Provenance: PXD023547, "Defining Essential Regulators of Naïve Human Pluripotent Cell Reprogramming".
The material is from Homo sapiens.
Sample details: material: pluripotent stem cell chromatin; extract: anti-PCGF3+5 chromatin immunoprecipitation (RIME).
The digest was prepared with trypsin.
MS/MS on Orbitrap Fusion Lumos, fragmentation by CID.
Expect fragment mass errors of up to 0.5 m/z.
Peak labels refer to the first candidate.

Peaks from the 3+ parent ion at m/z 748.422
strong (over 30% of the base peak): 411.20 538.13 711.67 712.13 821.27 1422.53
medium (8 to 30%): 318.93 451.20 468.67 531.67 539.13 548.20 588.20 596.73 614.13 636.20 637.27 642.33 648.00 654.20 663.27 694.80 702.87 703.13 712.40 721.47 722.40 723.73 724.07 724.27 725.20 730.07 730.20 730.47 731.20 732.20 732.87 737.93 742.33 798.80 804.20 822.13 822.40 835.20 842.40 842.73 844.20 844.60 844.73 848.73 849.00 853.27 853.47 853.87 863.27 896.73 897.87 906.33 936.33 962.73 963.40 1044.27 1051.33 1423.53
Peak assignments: 451.20 y1 +K(+304.21), 538.13 y2 +S, 637.27 y3 +V, 724.27 y4 +S, 821.27 y5 +P, 411.20 y5++, 936.33 y6 +D, 468.67 y6++, 1051.33 y7 +D, 798.80 y9++ +LK(+304.21), 842.40 y10++ +S, 906.33 y11++ +Q, 963.40 y12++ +I, 318.93 b3 +NGF, 596.73 b8++, 654.20 b9++ +D, 1422.53 b10 +D, 711.67 b10++, 853.27 b13++ +PSV, 896.73 b14++ +S, 702.87 b10-H2O++, 804.20 b12++ or y5-NH3, 539.13 y2 iso1, 822.13 y5 iso1, 1423.53 b10 iso1
Possible sequences:
1. NGFIQSLK(+304.21)DDPSVSK(+304.21) - 99%
Modifications: a TMTpro tag on K8 and a TMTpro tag on K15; Chemical formula: C87[13C]14H165N21[15N]4O31; Theoretical neutral mass: 2242.2454 Da; Intensity explained: 57%; Taxon: Staphylococcus aureus; Neutral mass: 2242.244 Da; Order not shown by the fragments: N1-F3, L7-K8